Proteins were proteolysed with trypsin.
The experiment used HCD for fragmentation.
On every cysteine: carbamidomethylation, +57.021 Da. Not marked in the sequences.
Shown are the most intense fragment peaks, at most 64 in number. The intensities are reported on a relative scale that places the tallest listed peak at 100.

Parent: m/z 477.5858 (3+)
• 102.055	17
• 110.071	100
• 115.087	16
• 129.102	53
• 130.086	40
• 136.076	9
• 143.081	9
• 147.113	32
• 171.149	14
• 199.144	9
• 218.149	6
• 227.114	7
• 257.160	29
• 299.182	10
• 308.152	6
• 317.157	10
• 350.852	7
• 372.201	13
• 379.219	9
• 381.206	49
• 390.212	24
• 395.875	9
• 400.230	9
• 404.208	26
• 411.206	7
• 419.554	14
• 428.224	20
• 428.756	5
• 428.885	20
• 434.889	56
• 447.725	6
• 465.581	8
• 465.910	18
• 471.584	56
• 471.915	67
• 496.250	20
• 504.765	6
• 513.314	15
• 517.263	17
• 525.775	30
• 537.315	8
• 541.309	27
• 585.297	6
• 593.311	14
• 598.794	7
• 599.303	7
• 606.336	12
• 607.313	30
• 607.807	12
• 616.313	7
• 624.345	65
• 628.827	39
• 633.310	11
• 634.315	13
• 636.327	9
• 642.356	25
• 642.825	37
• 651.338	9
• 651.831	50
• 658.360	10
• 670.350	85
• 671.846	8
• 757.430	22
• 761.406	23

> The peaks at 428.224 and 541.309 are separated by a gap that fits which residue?
Subtraction gives 113.085, which matches the residue mass of leucine or isoleucine (L/I) (113.084).

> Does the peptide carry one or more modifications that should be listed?
None.

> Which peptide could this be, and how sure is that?
AARELEHSRYAK
Certainty: 99%

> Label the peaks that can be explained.
110.071 → immonium H
670.350 → b6
471.915 → p-NH3^3
624.345 → y5
471.584 → p-H2O^3
129.102 → y1-H2O
130.086 → y1-NH3
642.825 → b11^2
147.113 → y1
525.775 → b9^2
541.309 → b5
404.208 → b7^2
642.356 → a6
761.406 → y6
428.224 → b4
517.263 → b9-NH3^2
102.055 → immonium E
115.087 → a2
513.314 → a5
634.315 → b11-NH3^2
372.201 → y6-H2O^2
606.336 → y5-H2O
299.182 → b3
636.327 → y10-NH3^2
136.076 → immonium Y
400.230 → a4
143.081 → b2
537.315 → y4
671.846 → y11-NH3^2
598.794 → b10-NH3^2
218.149 → y2
447.725 → b8^2

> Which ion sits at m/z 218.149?
Peak at m/z 218.149, assigned y2: the last 2 residues (AK), charge 1+.

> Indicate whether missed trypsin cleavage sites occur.
Yes, 2; the enzyme did not cut after R3 and R9.

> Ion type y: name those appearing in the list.
y1, y2, y4, y5 and y6.

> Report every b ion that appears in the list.
b2, b3, b4, b5, b6, b7, b8, b9 and b11.